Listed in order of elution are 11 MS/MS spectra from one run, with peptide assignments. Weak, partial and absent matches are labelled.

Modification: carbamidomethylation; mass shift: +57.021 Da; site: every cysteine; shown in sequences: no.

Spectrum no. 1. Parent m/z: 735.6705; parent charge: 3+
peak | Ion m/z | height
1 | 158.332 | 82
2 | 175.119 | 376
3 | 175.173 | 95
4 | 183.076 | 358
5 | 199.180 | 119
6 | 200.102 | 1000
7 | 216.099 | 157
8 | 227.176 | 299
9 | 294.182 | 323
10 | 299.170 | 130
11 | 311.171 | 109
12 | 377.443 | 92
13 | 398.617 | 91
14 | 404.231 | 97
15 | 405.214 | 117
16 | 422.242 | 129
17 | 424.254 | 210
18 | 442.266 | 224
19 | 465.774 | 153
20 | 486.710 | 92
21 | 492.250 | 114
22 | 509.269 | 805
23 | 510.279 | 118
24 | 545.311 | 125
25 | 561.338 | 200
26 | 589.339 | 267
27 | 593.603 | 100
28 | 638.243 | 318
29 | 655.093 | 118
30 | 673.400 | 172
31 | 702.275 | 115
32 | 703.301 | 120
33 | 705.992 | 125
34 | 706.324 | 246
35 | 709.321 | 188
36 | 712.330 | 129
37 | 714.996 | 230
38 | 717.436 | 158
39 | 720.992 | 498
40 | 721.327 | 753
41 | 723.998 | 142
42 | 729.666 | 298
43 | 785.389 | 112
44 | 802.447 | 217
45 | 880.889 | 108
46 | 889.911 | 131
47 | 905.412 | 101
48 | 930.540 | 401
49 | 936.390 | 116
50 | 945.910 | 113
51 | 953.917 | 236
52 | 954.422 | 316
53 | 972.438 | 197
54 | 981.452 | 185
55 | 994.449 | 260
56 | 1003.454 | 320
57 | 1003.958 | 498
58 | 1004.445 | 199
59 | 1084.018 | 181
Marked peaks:
m/z 175.119: y1
m/z 545.311: y4
m/z 673.400: y5
m/z 802.447: y6
m/z 930.540: y7
m/z 465.774: y7++
m/z 953.917: y15++
m/z 1003.454: y16++
m/z 200.102: b2
m/z 299.170: b3
m/z 702.275: b12++
m/z 994.449: y16-H2O++
m/z 183.076: b2-NH3
m/z 729.666: precursor-H2O+++
m/z 954.422: y15++ M+1
m/z 1003.958: y16++ M+1
Sequence: AQVEETTSEFDKEKLQER with a calcium ion in place of two protons (+37.947 Da); the site is not settled (weak, 40%); alternatively none of these (weak, 60%)

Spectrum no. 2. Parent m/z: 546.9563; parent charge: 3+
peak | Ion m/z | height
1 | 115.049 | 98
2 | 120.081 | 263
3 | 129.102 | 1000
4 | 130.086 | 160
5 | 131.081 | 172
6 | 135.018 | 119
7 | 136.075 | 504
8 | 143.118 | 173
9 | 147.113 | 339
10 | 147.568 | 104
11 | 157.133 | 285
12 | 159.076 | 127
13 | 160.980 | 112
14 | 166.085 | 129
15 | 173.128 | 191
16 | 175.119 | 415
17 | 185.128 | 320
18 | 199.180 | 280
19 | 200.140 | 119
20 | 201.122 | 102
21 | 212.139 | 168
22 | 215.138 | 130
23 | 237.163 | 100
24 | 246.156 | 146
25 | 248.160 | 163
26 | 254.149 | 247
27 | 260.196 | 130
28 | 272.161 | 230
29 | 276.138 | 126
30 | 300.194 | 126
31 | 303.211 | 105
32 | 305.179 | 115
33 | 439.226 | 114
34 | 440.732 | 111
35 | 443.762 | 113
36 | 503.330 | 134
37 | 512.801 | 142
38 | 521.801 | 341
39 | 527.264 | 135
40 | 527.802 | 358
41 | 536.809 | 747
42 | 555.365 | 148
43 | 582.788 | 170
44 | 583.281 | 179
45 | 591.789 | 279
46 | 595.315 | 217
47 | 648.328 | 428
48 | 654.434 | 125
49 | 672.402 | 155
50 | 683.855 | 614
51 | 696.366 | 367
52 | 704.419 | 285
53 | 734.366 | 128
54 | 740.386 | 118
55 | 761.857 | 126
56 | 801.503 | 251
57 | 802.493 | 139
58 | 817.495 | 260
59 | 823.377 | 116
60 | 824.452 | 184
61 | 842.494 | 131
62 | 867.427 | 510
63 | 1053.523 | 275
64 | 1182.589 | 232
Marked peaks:
m/z 175.119: y1
m/z 439.226: y3
m/z 595.315: y5
m/z 696.366: y6
m/z 824.452: y7
m/z 1053.523: y9
m/z 527.264: y9++
m/z 1182.589: y10
m/z 591.789: y10++
m/z 648.328: y11++
m/z 683.855: y12++
m/z 740.386: y13++
m/z 159.076: b2
m/z 272.161: b3
m/z 582.788: y10-H2O++
m/z 583.281: y10-NH3++
m/z 254.149: b3-H2O
m/z 131.081: a2
m/z 136.075: imm. Y
Sequence: ASIAIENDKTGVTYR selected as M+1 (very strong, 99%)
Mods: none
Protein: histidine kinase (BATR1942_14420, A0ABM5M186)

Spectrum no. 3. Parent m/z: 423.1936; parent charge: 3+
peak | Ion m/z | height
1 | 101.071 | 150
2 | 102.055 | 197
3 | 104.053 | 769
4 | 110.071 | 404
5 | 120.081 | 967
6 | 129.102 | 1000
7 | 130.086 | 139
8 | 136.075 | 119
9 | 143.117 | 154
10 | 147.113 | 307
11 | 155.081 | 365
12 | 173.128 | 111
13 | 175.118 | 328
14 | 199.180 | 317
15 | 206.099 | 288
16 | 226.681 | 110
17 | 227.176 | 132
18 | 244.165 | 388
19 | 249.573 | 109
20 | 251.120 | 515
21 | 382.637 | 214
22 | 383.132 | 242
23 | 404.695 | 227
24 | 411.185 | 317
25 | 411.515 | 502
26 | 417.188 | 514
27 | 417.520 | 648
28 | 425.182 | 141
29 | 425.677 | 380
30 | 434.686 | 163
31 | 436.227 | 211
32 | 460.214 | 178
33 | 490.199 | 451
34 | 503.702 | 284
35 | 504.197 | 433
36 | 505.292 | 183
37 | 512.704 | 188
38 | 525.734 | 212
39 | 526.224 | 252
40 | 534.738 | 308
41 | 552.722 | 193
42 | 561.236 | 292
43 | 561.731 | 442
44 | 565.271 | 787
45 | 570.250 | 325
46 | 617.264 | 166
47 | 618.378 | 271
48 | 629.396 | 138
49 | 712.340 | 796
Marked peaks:
m/z 147.113: y1
m/z 244.165: y2
m/z 404.695: y7++
m/z 534.738: y9++
m/z 129.102: y1-H2O
m/z 130.086: y1-NH3
m/z 460.214: y8-H2O++
m/z 525.734: y9-H2O++
m/z 526.224: y9-NH3++
m/z 101.071: a1
m/z 417.188: precursor-H2O+++
m/z 417.520: precursor-NH3+++
m/z 102.055: imm. E
m/z 104.053: imm. M
Sequence: QAMENLGIEPK with a calcium ion in place of two protons (+37.947 Da) (unlocalised) (strong, 90%)
Protein: Peptidase T (pepT, A0ABM5M2F4)

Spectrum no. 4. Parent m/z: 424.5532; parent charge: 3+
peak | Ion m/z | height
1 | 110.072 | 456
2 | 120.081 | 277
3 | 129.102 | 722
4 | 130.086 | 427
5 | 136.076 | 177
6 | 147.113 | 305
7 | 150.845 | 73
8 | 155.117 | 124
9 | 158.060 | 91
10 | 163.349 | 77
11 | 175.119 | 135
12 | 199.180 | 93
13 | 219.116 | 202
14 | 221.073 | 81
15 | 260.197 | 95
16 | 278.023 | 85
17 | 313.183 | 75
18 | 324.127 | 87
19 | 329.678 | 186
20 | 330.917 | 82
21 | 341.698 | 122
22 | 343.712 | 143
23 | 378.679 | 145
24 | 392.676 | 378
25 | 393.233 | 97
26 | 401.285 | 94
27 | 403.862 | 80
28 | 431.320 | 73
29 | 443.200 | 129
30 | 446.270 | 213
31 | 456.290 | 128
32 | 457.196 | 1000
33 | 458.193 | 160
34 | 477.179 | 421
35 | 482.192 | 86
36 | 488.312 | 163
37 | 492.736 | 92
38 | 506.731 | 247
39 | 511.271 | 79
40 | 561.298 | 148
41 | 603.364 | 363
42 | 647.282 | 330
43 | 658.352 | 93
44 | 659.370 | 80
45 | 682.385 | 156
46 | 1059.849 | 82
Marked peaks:
m/z 147.113: y1
m/z 260.197: y2
m/z 488.312: y4
m/z 313.183: y5++
m/z 682.385: y6
m/z 341.698: y6++
m/z 477.179: b4
m/z 647.282: b6
m/z 392.676: b7++
m/z 457.196: b8++
m/z 506.731: b9++
m/z 129.102: y1-H2O
m/z 130.086: y1-NH3
m/z 324.127: internal GHE
m/z 110.072: imm. H
m/z 120.081: imm. F
Sequence: M[Oxidation]FE[Dehydrated]AIGHEVLK (strong, 85%); alternatively none of these (very weak, 15%)
Mods: oxidation on M1 and dehydration on E3
Precursor mass error: -0.2 ppm
Protein: Pseudouridine synthase (BATR1942_09460, A0ABN3ZA07)

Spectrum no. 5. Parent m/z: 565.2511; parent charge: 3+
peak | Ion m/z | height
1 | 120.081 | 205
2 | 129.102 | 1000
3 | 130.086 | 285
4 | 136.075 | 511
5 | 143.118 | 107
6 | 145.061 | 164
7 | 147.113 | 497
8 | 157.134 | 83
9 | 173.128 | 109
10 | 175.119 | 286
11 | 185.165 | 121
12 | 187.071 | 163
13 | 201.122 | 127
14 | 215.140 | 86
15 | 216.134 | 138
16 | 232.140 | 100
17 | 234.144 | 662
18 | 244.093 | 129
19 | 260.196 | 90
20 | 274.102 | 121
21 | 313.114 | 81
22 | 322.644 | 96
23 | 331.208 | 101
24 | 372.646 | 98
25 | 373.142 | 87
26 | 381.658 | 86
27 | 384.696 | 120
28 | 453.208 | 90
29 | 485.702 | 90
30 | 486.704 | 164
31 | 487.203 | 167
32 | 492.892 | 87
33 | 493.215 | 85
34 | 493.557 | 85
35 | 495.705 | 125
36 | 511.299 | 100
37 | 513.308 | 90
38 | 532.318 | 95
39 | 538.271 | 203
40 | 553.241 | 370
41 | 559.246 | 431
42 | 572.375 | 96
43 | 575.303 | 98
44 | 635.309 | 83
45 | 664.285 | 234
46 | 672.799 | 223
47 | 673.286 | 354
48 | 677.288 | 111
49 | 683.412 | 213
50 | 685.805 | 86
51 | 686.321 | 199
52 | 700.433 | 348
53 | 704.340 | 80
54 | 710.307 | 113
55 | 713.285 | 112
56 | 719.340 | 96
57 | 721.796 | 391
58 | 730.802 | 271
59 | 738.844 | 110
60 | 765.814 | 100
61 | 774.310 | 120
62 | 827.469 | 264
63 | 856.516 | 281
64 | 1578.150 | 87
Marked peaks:
m/z 147.113: y1
m/z 234.144: y2
m/z 495.705: y8++
m/z 187.071: b2
m/z 704.340: b6
m/z 485.702: b8++
m/z 559.246: b9++
m/z 673.286: b11++
m/z 730.802: b12++
m/z 774.310: b13++
m/z 129.102: y1-H2O
m/z 130.086: y1-NH3
m/z 216.134: y2-H2O
m/z 486.704: y8-H2O++
m/z 487.203: y8-NH3++
m/z 686.321: b6-H2O
m/z 664.285: b11-H2O++
m/z 721.796: b12-H2O++
m/z 765.814: b13-NH3++
m/z 120.081: imm. F
Sequence: EGFVRDVEFVEDSK with a calcium ion in place of two protons (+37.947 Da) (unlocalised) (strong, 90%)
Protein: Small ribosomal subunit protein uS8 (rpsH, A0ABM5M3R0)

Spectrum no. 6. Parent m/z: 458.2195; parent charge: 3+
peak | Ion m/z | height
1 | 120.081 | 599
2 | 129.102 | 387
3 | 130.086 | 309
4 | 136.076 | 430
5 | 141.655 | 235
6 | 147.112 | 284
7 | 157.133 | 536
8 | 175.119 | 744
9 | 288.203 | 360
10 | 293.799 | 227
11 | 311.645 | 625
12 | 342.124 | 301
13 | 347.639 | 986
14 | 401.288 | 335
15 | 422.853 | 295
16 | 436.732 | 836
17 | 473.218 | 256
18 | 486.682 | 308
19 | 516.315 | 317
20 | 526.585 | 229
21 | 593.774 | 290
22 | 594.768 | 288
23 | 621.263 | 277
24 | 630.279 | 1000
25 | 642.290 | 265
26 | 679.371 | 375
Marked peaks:
m/z 175.119: y1
m/z 288.203: y2
m/z 401.288: y3
m/z 516.315: y4
m/z 679.371: y5
m/z 473.218: y7++
m/z 594.768: y9++
m/z 630.279: y10++
m/z 157.133: a2
m/z 136.076: imm. Y
Sequence: IAQDIDYDIIR + a calcium ion in place of two protons (+37.947 Da) (site open) (strong, 90%)
Protein: L,D-carboxypeptidase (BATR1942_04170, A0ABM5LV58)

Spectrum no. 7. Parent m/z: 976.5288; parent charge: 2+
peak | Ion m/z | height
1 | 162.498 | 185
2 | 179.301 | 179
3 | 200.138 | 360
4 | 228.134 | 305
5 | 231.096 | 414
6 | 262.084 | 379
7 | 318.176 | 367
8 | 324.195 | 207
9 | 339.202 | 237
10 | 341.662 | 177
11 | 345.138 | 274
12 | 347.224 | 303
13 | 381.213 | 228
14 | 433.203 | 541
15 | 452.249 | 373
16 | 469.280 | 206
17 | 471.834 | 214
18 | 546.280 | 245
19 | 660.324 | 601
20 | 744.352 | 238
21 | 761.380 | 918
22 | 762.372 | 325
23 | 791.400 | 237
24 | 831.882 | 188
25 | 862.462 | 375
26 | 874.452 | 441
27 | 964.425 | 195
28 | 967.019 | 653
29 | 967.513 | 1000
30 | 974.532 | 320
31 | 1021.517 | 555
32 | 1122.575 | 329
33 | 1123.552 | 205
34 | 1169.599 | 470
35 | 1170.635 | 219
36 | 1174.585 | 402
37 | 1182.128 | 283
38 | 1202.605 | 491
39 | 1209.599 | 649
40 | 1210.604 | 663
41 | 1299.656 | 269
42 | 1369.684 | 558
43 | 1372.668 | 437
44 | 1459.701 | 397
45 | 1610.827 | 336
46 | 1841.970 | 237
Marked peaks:
m/z 347.224: y3
m/z 791.400: y7
m/z 1169.599: y10
m/z 1369.684: y12
m/z 1610.827: y15
m/z 862.462: y16++
m/z 228.134: b2
m/z 469.280: b5
m/z 324.195: b3-NH3
m/z 381.213: b4-NH3
m/z 452.249: b5-NH3
m/z 200.138: a2
m/z 967.019: precursor-H2O++
m/z 967.513: precursor-NH3++
Sequence: QVIGAIAEHQLDSELSLK selected as M+1 (strong, 90%)
Mods: none
Protein: proline dehydrogenase (BATR1942_14350, A0ABM5M146)

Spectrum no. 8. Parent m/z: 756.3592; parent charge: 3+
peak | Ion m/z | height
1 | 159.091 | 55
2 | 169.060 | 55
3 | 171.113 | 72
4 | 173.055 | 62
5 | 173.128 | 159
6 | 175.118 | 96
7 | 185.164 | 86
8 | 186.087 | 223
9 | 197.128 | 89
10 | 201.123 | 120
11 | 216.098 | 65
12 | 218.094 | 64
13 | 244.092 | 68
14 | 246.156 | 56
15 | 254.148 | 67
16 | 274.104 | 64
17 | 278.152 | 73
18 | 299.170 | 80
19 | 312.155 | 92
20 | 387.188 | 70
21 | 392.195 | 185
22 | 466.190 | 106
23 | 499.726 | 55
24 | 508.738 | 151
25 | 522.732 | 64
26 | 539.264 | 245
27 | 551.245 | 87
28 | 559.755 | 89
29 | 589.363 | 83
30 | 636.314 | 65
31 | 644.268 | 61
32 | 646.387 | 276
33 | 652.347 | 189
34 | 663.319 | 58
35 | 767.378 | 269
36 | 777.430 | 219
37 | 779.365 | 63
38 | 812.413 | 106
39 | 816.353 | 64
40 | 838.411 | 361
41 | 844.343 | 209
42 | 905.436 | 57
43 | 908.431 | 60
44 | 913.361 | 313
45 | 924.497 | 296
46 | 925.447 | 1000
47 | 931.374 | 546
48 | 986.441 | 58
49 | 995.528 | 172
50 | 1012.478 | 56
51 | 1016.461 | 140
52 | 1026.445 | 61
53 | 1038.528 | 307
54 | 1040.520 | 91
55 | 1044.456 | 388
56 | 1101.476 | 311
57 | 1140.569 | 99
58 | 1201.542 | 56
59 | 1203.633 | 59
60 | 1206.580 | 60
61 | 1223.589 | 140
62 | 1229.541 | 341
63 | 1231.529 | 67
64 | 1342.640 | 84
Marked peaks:
m/z 278.152: y2
m/z 392.195: y3
m/z 539.264: y4
m/z 652.347: y5
m/z 767.378: y6
m/z 838.411: y7
m/z 925.447: y8
m/z 1038.528: y9
m/z 812.413: y15++
m/z 173.055: b2
m/z 244.092: b3
m/z 644.268: b6
m/z 844.343: b8
m/z 931.374: b9
m/z 466.190: b9++
m/z 1044.456: b10
m/z 522.732: b10++
m/z 1101.476: b11
m/z 551.245: b11++
m/z 1229.541: b12
m/z 1206.580: y11-NH3
m/z 913.361: b9-H2O
m/z 1026.445: b10-H2O
m/z 216.098: a3
m/z 1016.461: a10
m/z 1201.542: a12
m/z 171.113: internal IG
m/z 173.128: internal SI-CO
m/z 186.087: internal GQ
m/z 201.123: internal SI
m/z 274.104: internal SAD
m/z 299.170: internal IGQ
m/z 387.188: internal ESIG
Sequence: N[Deamidated]GAEDRAESIGQLSADIFNMK (very strong, 98%)
Mods: deamidation on N1
Precursor mass error: +1.0 ppm
Protein: Metal-dependent carboxypeptidase (BATR1942_08895, A0ABN3ZD92)

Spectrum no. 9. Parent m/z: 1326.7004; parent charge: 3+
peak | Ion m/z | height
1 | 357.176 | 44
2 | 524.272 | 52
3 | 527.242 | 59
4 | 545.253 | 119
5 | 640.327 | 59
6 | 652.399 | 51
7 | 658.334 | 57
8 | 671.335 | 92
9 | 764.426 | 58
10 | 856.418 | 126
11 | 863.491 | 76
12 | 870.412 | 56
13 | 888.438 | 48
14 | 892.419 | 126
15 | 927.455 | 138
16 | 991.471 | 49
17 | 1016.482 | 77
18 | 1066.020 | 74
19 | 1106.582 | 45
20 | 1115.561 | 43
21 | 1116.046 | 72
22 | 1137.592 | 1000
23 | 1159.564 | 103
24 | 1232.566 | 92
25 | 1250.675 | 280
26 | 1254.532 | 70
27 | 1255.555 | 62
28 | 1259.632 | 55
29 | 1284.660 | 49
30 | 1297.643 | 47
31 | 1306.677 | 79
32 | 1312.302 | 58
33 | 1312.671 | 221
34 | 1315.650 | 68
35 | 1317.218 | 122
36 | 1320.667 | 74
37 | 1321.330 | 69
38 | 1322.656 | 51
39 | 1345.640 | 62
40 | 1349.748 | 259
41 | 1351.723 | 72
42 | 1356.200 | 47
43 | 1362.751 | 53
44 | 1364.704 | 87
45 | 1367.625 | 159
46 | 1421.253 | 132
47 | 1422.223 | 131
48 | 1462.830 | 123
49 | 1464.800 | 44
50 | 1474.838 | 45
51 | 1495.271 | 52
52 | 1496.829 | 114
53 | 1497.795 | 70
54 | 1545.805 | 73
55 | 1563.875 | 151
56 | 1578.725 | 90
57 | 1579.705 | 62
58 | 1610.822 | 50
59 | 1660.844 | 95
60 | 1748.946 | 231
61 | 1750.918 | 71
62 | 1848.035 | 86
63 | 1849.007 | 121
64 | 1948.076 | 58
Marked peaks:
m/z 524.272: y4
m/z 671.335: y5
m/z 856.418: y7
m/z 927.455: y8
m/z 1137.592: y10
m/z 1250.675: y11
m/z 1349.748: y12
m/z 1462.830: y13
m/z 1563.875: y14
m/z 1748.946: y16
m/z 1848.035: y17
m/z 1362.751: y25++
m/z 1545.805: y28++
m/z 1660.844: y30++
m/z 545.253: b5
m/z 658.334: b6
m/z 888.438: b8
m/z 1254.532: b11
m/z 1367.625: b12
m/z 1578.725: b14
m/z 1016.482: b18++
m/z 1066.020: b19++
m/z 1115.561: b20++
m/z 1364.704: b25++
m/z 1421.253: b26++
m/z 527.242: b5-H2O
m/z 640.327: b6-H2O
m/z 870.412: b8-H2O
m/z 1306.677: b24-NH3++
m/z 1356.200: b25-NH3++
m/z 1320.667: precursor-H2O+++
m/z 357.176: internal NEI
m/z 652.399: internal PDKLVV
Sequence: TTVNEITETNEIPNPDKLVVGQTIVIPIAGQFYDVK with a sodium ion in place of a proton (+21.982 Da) (unlocalised) (strong, 90%)
Protein: Spore peptidoglycan hydrolase (BATR1942_18690, A0ABN3ZFU9)

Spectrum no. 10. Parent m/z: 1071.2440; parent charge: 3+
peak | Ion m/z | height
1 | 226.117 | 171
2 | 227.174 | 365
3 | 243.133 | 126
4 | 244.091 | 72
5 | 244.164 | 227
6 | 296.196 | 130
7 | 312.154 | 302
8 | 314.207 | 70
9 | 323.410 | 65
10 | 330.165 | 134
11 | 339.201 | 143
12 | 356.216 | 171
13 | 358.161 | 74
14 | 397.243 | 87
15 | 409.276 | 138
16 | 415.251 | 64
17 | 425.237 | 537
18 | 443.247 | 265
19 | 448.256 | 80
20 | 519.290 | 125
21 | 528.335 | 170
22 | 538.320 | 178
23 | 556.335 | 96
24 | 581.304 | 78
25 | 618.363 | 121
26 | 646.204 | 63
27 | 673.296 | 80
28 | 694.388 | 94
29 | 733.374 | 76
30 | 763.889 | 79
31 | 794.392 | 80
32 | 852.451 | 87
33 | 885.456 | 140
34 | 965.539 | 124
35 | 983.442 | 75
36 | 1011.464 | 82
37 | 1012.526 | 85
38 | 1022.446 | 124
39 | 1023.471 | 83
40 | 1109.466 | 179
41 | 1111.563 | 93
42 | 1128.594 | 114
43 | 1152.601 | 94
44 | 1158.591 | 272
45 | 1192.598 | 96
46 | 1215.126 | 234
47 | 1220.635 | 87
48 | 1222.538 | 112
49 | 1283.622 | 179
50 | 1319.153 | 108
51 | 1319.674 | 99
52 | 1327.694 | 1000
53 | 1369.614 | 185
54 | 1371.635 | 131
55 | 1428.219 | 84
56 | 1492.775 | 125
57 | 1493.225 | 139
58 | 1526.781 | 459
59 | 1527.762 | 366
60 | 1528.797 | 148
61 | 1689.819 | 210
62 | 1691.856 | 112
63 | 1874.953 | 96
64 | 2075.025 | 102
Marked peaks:
m/z 244.164: y2
m/z 448.256: y4
m/z 519.290: y5
m/z 618.363: y6
m/z 733.374: y7
m/z 1526.781: y13
m/z 763.889: y13++
m/z 1689.819: y14
m/z 1158.591: y21++
m/z 1215.126: y22++
m/z 1327.694: y24++
m/z 227.174: b2
m/z 356.216: b3
m/z 443.247: b4
m/z 556.335: b5
m/z 1319.153: y24-NH3++
m/z 425.237: b4-H2O
m/z 538.320: b5-H2O
m/z 415.251: a4
m/z 528.335: a5
m/z 226.117: internal PQ
m/z 243.133: internal IE
m/z 312.154: internal IES-H2O
m/z 330.165: internal IES
m/z 339.201: internal LPQ
m/z 581.304: internal PQLGGQ
Sequence: IIESLPQLGGQLSALYPEKYIYDVAGFPK selected as M+2 (strong, 90%)
Mods: none
Protein: Ferredoxin--NADP reductase (BATR1942_13885, A0ABM5M0M2)

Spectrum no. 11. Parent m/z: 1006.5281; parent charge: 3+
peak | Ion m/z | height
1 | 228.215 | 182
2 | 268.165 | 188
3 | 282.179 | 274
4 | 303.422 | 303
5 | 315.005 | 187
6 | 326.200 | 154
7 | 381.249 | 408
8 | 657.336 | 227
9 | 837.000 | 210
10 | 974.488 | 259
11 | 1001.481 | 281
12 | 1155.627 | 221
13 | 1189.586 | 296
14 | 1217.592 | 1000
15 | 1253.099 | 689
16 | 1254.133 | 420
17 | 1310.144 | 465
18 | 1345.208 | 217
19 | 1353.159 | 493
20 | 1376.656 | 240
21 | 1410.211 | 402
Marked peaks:
m/z 1001.481: y8
m/z 974.488: y16++
m/z 1217.592: y21++
m/z 1253.099: y22++
m/z 1353.159: y24++
m/z 1254.133: b23++
m/z 381.249: b4-H2O
Sequence: VVISIAGNVTDSFIKDVEKWFGTYEAK selected as M+1 (weak, 60%); alternatively none of these (weak, 40%)

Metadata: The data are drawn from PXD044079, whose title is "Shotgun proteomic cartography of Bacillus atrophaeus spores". Sample species: Bacillus atrophaeus ATCC 9372. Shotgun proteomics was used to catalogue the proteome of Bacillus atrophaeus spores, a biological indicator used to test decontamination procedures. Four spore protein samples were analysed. Recorded for this sample: strain: ATCC 9372; material: spores; extract: SDS-PAGE single band, trypsin digest. The proteins were cleaved with trypsin. Analysis was carried out on Q Exactive HF.